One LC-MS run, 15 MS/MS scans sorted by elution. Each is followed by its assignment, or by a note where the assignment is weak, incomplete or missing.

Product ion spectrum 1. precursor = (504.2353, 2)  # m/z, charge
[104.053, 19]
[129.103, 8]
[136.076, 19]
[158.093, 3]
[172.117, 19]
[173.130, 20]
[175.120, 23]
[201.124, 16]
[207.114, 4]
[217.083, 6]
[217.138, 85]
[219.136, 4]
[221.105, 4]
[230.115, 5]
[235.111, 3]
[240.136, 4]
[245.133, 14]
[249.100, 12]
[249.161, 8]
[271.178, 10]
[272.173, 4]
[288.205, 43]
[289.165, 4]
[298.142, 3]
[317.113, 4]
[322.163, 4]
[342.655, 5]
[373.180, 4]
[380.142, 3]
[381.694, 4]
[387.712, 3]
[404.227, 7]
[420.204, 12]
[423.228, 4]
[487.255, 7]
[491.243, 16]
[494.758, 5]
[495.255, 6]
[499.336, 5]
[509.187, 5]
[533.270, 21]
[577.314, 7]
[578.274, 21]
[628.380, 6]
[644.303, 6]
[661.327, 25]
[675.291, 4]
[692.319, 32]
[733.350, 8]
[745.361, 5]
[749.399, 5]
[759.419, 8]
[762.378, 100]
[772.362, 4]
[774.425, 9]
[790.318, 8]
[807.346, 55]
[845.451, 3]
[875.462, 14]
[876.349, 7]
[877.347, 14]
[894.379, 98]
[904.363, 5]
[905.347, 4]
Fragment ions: 104.053: immonium M, 158.093: y1-NH3+, 173.130: a2+, 175.120: y1+, 201.124: b2+, 289.165: y2+, 298.142: b3-H2O+, 317.113: int(SDN), 420.204: y3+, 491.243: y4+, 578.274: y5+, 675.291: y6-NH3+, 692.319: y6+, 790.318: y7-NH3+, 807.346: y7+, 877.347: y8-NH3+, 894.379: y8+
Candidate: ISDNSAMNR
Estimated confidence: secure
Other possibilities: none in contention
From protein: Uncharacterized protein (C3Y92_08900, A0A4P6HKZ7)

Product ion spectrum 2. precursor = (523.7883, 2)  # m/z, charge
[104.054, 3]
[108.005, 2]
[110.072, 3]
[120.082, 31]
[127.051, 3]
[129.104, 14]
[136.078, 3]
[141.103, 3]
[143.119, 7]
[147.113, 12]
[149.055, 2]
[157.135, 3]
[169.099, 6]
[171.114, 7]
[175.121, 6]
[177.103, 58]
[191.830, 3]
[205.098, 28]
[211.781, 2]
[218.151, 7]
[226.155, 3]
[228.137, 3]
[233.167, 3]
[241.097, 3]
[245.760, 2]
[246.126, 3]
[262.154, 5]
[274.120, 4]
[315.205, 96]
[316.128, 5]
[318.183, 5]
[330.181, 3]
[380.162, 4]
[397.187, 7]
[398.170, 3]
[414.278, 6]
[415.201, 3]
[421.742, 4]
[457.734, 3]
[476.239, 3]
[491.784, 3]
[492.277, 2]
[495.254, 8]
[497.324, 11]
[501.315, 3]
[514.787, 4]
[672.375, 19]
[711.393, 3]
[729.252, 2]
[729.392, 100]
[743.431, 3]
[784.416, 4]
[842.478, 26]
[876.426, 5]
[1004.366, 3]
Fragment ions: 120.082: immonium F, 129.104: y1-H2O+, 141.103: int(PA-CO), 143.119: int(IG-CO), 147.113: y1+, 169.099: int(PA), 171.114: int(IG), 177.103: a2+, 205.098: b2+, 218.151: y2+, 228.137: int(IGG), 315.205: y3+, 316.128: int(GGNS), 318.183: b3+, 414.278: y4+, 421.742: y9++, 514.787: precursor-H2O++, 672.375: y7+, 729.392: y8+, 842.478: y9+
Candidate: GFIGGNSVPAK
Estimated confidence: secure
Other possibilities: none in contention
From protein: SufD family Fe-S cluster assembly protein (C3Y92_11280, A0A4P6HNY0)

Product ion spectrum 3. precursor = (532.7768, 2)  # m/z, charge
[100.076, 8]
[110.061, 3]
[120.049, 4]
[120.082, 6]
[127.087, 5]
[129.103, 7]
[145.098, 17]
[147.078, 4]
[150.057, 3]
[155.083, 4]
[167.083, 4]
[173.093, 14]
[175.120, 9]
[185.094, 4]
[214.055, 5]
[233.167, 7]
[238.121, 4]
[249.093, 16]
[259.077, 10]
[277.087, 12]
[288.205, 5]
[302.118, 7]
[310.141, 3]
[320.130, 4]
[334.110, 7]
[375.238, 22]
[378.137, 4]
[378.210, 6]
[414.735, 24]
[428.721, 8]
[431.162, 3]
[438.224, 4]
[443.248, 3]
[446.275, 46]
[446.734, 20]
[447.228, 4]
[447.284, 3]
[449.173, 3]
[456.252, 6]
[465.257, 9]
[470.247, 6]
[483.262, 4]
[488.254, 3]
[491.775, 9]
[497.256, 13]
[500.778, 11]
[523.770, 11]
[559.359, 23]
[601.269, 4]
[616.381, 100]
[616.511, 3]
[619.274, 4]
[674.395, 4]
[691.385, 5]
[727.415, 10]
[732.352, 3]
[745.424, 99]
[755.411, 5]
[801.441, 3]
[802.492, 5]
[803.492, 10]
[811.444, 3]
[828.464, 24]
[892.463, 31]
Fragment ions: 145.098: a2+, 155.083: b2-H2O+, 173.093: b2+, 175.120: y1+, 249.093: int(TM[Oxidation]), 259.077: int(M[Oxidation]E-H2O), 277.087: int(M[Oxidation]E), 288.205: y2+, 302.118: b3-H2O+, 320.130: b3+, 334.110: int(M[Oxidation]EG), 375.238: y3+, 378.137: int(TM[Oxidation]E), 414.735: y8-CH4SO++, 431.162: b4-H2O+, 438.224: y8-NH3++, 446.275: y4+, 446.734: y8++, 449.173: b4+, 465.257: y9-CH4SO++, 488.254: y9-H2O++, 497.256: y9++, 500.778: precursor-CH4SO++, 523.770: precursor-H2O++, 559.359: y5+, 601.269: b6-H2O+, 616.381: y6+, 619.274: b6+, 727.415: y7-H2O+, 745.424: y7+, 828.464: y8-CH4SO+, 892.463: y8+
Candidate: ATM[Oxidation]EGLASLR
Estimated confidence: secure
Other possibilities: none in contention
From protein: Small ribosomal subunit protein uS5 (rpsE, A0A4P6HNS7)

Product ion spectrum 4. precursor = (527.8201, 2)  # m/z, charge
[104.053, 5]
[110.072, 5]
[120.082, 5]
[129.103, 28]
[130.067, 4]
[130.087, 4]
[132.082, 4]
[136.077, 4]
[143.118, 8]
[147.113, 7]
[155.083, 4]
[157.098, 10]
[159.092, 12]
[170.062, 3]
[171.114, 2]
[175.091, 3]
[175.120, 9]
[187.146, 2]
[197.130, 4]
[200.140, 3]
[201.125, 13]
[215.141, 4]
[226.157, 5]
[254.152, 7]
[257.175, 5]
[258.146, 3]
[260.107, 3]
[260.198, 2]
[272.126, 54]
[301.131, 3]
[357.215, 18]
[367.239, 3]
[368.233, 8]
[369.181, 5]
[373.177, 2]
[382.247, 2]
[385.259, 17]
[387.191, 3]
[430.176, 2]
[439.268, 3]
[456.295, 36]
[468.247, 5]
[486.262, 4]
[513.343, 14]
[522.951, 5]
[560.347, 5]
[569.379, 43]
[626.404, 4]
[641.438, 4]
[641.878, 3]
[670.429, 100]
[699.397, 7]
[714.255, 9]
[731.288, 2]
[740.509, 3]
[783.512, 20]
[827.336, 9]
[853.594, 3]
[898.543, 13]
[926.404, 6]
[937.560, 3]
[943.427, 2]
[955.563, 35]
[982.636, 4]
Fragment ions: 129.103: a2+, 157.098: b2+, 175.120: y1+, 187.146: int(IT-CO), 197.130: int(IT-H2O), 215.141: int(IT), 272.126: b3+, 368.233: y3-NH3+, 385.259: y3+, 387.191: int(GDIT), 439.268: y4-NH3+, 456.295: y4+, 468.247: b5-H2O+, 486.262: b5+, 569.379: y5+, 670.429: y6+, 783.512: y7+, 898.543: y8+, 937.560: y9-H2O+, 955.563: y9+
Candidate: VGDITLAPIR
Estimated confidence: secure
Other possibilities: none in contention
From protein: DUF1134 domain-containing protein (C3Y92_00190, A0A4P6HHC2)

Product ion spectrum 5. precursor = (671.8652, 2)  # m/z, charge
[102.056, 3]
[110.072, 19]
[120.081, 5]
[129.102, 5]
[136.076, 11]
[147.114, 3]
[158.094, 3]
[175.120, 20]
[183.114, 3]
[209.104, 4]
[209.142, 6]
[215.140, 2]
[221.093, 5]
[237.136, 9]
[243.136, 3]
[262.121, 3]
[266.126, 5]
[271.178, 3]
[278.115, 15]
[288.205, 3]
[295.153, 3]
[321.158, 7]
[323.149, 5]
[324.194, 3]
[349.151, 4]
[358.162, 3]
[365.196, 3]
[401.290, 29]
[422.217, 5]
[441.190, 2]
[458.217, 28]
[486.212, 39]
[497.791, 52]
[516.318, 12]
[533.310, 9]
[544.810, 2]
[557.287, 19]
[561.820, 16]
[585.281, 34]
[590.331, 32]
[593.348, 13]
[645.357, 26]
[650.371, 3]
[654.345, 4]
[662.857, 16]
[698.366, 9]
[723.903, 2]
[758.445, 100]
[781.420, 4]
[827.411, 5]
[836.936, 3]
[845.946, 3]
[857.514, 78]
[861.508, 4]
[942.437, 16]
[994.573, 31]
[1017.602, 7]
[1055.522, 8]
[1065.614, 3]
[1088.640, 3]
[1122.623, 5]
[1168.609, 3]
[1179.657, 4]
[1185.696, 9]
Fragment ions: 102.056: immonium E, 110.072: immonium H, 136.076: immonium Y, 158.094: y1-NH3+, 175.120: y1+, 209.104: int(AH), 209.142: int(HV-CO), 215.140: int(IE-CO), 221.093: b2+, 237.136: int(HV), 243.136: int(IE), 266.126: int(GAH), 271.178: y2-NH3+, 278.115: b3+, 288.205: y2+, 321.158: a4+, 323.149: int(GGAH), 349.151: b4+, 358.162: int(IED), 365.196: int(GAHV), 401.290: y3+, 458.217: a5+, 486.212: b5+, 497.791: y8++, 516.318: y4+, 533.310: y9++, 557.287: a6+, 561.820: y10++, 585.281: b6+, 590.331: y11++, 645.357: y5+, 662.857: precursor-H2O++, 698.366: b7+, 758.445: y6+, 827.411: b8+, 857.514: y7+, 942.437: b9+, 994.573: y8+, 1055.522: b10+, 1065.614: y9+, 1122.623: y10+, 1168.609: b11+, 1179.657: y11+
Candidate: YGGAHVIEDLLR
Estimated confidence: secure
Other possibilities: none in contention
From protein: Homocysteine biosynthesis enzyme sulfur-incorporation domain-containing protein (C3Y92_19940, A0A4P6HRB6)

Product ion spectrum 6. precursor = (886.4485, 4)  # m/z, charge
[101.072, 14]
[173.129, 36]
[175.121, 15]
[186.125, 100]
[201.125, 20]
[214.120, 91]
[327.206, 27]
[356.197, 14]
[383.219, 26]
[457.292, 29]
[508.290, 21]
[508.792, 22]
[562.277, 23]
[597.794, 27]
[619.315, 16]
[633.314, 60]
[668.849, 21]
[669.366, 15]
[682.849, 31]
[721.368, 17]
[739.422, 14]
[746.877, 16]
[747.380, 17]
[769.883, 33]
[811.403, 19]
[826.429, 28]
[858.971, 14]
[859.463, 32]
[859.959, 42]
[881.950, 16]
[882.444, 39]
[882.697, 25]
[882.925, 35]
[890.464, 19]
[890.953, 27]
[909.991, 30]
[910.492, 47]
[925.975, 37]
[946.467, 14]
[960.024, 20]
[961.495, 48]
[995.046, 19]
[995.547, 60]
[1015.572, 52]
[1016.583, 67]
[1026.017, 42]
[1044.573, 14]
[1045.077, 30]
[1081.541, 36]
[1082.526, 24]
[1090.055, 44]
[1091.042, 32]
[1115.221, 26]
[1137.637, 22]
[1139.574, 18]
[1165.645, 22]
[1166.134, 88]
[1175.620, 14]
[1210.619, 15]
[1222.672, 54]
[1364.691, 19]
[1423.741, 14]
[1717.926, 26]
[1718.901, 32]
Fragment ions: 101.072: immonium Q, 173.129: a2+, 175.121: y1+, 201.125: b2+, 383.219: y3+, 562.277: b10++, 597.794: b11++, 633.314: b12++, 682.849: b13++, 739.422: y6+, 746.877: b14++, 747.380: b14++ isotope, 769.883: y13++, 811.403: b15++, 826.429: y14++, 881.950: precursor-H2O++++, 882.444: b17++, 890.464: y15++, 925.975: y16++, 946.467: b18++, 961.495: y17++, 1026.017: y18++, 1081.541: y19-NH3++, 1090.055: y19++, 1139.574: y20++, 1210.619: y10+, 1364.691: b13+
Candidate: SLDQAVKEHDAAVQEAAQIEAQLDQDKLDHAR
Estimated confidence: probable
Other possibilities: none in contention
From protein: HlyD family secretion protein (C3Y92_16305, A0A4P6I436)

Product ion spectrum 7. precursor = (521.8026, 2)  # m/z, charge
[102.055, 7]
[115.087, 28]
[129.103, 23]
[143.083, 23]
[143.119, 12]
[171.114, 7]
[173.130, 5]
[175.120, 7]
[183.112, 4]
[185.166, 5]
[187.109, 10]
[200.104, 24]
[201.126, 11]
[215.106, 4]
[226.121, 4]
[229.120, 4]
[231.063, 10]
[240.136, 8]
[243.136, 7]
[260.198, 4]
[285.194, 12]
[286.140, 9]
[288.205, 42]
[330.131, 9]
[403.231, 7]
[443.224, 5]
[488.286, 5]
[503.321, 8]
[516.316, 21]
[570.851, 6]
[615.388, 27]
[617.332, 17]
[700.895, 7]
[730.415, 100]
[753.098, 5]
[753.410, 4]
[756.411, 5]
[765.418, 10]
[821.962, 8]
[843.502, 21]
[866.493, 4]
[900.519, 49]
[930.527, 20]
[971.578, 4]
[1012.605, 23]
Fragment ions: 115.087: a2+, 143.083: b2+, 143.119: int(GL-CO), 171.114: int(GL), 175.120: y1+, 187.109: int(DV-CO), 200.104: b3+, 201.126: int(LD-CO), 215.106: int(DV), 229.120: int(LD), 286.140: int(GLD), 288.205: y2+, 403.231: y3+, 516.316: y4+, 615.388: y5+, 730.415: y6+, 843.502: y7+, 900.519: y8+
Candidate: AAGLDVLDLR
Estimated confidence: secure
Other possibilities: none in contention
From protein: AlgX/AlgJ SGNH hydrolase-like domain-containing protein (C3Y92_16205, A0A4P6I419)

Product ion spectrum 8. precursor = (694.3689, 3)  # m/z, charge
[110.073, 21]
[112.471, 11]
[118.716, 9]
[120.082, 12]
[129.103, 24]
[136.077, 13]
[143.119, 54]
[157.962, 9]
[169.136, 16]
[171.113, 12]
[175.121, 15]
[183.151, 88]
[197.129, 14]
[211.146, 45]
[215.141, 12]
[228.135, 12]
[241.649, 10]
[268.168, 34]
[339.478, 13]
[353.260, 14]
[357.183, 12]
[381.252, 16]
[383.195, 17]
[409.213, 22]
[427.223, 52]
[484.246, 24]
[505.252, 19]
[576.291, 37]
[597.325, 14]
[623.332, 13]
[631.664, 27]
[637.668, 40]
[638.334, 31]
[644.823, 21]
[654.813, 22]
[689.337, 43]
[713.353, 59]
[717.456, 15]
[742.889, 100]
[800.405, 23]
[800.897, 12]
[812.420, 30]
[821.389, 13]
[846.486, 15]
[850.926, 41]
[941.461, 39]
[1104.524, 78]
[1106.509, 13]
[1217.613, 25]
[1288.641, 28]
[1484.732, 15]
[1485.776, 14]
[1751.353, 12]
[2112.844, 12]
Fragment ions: 110.073: immonium H, 136.077: immonium Y, 143.119: a2+, 169.136: int(PV-CO), 171.113: b2+, 175.121: y1+, 183.151: int(LP-CO), 197.129: int(PV), 211.146: int(LP), 215.141: int(LT), 268.168: b3+, 357.183: y6++, 381.252: b4+, 383.195: int(DPVA), 427.223: int(PLTD), 505.252: y4+, 576.291: y5+, 597.325: b6+, 637.668: y17+++, 644.823: y11++, 713.353: y6+, 742.889: y13++, 800.405: y14++, 812.420: y7+, 846.486: b9-H2O+, 850.926: y15++, 941.461: y8+, 1104.524: y9+, 1217.613: y10+, 1288.641: y11+
Candidate: GLPLTDPVAIYEVHAGSWR
Estimated confidence: secure
Other possibilities: none in contention
From protein: 1,4-alpha-glucan branching enzyme GlgB (glgB, A0A4V0YQW5)

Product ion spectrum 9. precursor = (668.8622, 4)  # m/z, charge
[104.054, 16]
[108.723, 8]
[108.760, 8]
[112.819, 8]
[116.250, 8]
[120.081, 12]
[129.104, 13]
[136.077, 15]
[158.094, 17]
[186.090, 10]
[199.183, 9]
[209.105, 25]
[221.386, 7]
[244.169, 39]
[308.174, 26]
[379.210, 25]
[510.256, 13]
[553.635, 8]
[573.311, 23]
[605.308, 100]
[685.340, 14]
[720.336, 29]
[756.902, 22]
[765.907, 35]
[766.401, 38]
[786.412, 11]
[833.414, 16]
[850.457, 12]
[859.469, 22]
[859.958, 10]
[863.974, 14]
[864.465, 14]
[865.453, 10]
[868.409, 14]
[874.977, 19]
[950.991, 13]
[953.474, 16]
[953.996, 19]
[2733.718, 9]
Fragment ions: 104.054: immonium M, 120.081: immonium F, 136.077: immonium Y, 158.094: y1-NH3+, 209.105: b2+, 308.174: b3+, 379.210: b4+, 510.256: b5+, 605.308: y5+, 720.336: y6+, 756.902: b14-H2O++, 765.907: b14++, 786.412: b7+, 833.414: y7+, 863.974: b16++
Candidate: AHVAMYLFRPSVTGPVLLDPEGFR
Estimated confidence: probable
Other possibilities: none in contention
From protein: Branched-chain amino acid ABC transporter substrate-binding protein (C3Y92_07870, A0A4P6HMG3)

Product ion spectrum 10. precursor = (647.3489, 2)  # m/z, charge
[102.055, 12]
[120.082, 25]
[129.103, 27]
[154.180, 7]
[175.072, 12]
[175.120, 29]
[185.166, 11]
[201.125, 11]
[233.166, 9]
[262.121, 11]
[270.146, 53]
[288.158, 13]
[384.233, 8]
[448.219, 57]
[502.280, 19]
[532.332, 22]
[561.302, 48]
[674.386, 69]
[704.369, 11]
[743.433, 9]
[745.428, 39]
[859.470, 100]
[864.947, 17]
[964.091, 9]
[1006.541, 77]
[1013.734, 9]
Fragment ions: 120.082: immonium F, 175.072: b2+, 175.120: y1+, 201.125: int(SL), 262.121: int(FN), 270.146: b3-H2O+, 288.158: b3+, 448.219: y4+, 561.302: y5+, 674.386: y6+, 745.428: y7+, 859.470: y8+, 1006.541: y9+
Candidate: SSLFNALLGTDR
Estimated confidence: secure
Other possibilities: none in contention
From protein: tRNA modification GTPase MnmE (trmE, A0A4P6HIL3)

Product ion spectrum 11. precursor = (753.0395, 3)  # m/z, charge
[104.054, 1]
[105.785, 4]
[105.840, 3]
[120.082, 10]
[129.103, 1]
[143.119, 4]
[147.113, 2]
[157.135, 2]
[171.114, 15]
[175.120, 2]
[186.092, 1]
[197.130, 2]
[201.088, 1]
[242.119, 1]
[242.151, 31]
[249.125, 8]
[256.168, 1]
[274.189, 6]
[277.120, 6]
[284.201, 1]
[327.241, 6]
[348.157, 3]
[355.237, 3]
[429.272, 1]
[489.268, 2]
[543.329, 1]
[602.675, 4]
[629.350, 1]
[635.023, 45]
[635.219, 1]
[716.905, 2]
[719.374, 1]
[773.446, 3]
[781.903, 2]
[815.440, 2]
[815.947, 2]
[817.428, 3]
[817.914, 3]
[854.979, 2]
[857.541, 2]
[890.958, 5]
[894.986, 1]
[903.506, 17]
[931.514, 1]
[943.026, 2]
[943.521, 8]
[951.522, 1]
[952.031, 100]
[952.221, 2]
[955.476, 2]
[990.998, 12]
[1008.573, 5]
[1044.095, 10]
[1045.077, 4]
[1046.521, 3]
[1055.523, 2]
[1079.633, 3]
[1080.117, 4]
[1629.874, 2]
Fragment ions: 104.054: immonium M, 120.082: immonium F, 129.103: y1-H2O+, 147.113: y1+, 249.125: a2+, 277.120: b2+, 348.157: b3+, 489.268: y4+, 719.374: y6+, 781.903: y14++, 817.428: y15++, 890.958: y16++, 955.476: y17++, 990.998: y18++, 1046.521: y19-H2O++, 1055.523: y19++
Candidate: FEAEFAALRDDTTAMVDNLK
Estimated confidence: probable
Other possibilities: none in contention
From protein: Methyl-accepting chemotaxis protein (C3Y92_13485, A0A4P6HPY8)

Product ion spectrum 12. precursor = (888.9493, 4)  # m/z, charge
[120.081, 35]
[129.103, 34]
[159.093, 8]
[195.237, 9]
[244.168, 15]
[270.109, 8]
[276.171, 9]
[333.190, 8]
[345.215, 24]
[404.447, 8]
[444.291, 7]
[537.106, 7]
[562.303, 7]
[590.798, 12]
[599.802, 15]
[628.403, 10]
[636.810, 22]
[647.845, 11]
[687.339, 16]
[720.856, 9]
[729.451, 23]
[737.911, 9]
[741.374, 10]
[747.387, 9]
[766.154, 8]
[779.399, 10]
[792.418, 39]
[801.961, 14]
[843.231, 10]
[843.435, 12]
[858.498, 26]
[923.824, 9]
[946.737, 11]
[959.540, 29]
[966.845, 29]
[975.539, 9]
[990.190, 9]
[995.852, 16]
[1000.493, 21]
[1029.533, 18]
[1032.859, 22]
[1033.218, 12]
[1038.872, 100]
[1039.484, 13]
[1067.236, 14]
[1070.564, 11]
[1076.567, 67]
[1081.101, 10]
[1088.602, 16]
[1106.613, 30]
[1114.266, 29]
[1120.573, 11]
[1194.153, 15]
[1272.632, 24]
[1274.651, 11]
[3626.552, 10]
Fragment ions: 120.081: immonium F, 159.093: immonium W, 270.109: int(PGD), 276.171: y2+, 333.190: y3+, 590.798: b10-H2O++, 599.802: b10++, 636.810: y11++, 687.339: y12++, 720.856: b12++, 741.374: b6+, 792.418: y14++, 1000.493: y18++, 1272.632: y11+
Candidate: IHQYQALQDTLELGEETPITPGDFHSIWGTR
Estimated confidence: probable
Other possibilities: none in contention
From protein: Phosphate uptake regulator PhoU (C3Y92_05230, A0A4P6HJB1)

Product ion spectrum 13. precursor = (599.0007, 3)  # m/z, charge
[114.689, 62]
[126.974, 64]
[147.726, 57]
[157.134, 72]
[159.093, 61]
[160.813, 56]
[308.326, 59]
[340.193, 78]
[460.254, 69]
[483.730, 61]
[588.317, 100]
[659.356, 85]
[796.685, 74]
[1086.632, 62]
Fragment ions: 157.134: a2+, 159.093: immonium W, 460.254: y4+, 588.317: y5+, 659.356: y6+
Candidate: AIAPLELWELAQGEVR
Estimated confidence: uncertain
Other possibilities: none in contention

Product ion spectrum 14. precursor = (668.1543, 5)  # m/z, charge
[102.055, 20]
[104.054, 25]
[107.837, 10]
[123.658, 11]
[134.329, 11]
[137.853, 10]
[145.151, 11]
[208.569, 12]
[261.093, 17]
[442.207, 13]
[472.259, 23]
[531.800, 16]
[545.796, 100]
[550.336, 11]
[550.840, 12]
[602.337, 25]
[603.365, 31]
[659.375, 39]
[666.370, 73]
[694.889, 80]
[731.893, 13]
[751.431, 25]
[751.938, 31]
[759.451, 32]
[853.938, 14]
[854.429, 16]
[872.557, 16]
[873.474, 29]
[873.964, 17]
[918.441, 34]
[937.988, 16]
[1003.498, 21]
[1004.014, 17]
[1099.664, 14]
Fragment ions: 102.055: immonium E, 104.054: immonium M, 261.093: int(ME), 472.259: b9++, 545.796: b10++, 550.336: y12++, 550.840: y12++ isotope, 602.337: b11++, 603.365: b5+, 659.375: y14++, 666.370: b12++, 694.889: y15++, 731.893: b13++, 751.431: y16++, 751.938: y16++ isotope, 759.451: y8+, 873.474: y18++, 918.441: b16++, 937.988: y19++, 1003.498: y20++, 1099.664: y12+
Candidate: RLPHVPDGAFIQMEDEIASMGAVIGASLAGRK
Estimated confidence: probable
Other possibilities: none in contention
From protein: 2-oxoacid:acceptor oxidoreductase subunit alpha (C3Y92_08655, A0A4P6HJK0)

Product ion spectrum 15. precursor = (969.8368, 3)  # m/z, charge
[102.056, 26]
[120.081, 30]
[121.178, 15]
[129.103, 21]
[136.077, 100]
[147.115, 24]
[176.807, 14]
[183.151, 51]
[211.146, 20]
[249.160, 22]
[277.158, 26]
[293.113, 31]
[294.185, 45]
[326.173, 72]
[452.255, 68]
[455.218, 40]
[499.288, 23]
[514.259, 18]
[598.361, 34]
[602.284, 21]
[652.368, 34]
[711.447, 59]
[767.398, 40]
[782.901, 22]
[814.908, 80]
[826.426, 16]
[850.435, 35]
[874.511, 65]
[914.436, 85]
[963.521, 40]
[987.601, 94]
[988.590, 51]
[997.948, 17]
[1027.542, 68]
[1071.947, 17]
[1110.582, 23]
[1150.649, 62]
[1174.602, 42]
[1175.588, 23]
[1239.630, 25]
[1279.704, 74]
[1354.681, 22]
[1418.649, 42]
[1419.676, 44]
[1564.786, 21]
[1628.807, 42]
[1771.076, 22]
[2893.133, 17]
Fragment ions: 102.056: immonium E, 120.081: b3-H2O++, 129.103: y1-H2O+, 136.077: immonium Y, 147.115: y1+, 183.151: int(PI-CO), 211.146: int(PI), 277.158: y2-NH3+, 293.113: int(YE), 294.185: y2+, 326.173: int(PID), 452.255: y4+, 455.218: int(EPID), 499.288: b5+, 514.259: y9++, 598.361: b6+, 602.284: int(PIDEF), 652.368: y6+, 711.447: b7+, 767.398: y7+, 782.901: y14-CH4SO++, 814.908: y14++, 850.435: y8-CH4SO+, 874.511: b8+, 914.436: y8+, 963.521: y9-CH4SO+, 987.601: b9+, 1150.649: b10+, 1174.602: y10+, 1239.630: y11-CH4SO+, 1279.704: b11+, 1354.681: y23++, 1418.649: y12+, 1628.807: y14+
Candidate: AKGLEVLYLYEPIDEFIM[Oxidation]DSIGTFK
Estimated confidence: secure
Other possibilities: none in contention
From protein: Chaperone protein HtpG (htpG, A0A4P6HHB8)

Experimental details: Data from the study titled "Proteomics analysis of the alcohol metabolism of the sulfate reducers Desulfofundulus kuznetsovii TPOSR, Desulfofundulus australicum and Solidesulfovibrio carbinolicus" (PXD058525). Experimental condition: material: cells; genotype: wild type; treatment: electron donor: ethanol; dose: 20 mM; medium: sulfate basal medium with cobalt and vitamin B12; time: mid-exponential phase. For digestion, trypsin was used. MS2 spectra: HCD, acquired on Orbitrap Exploris 480.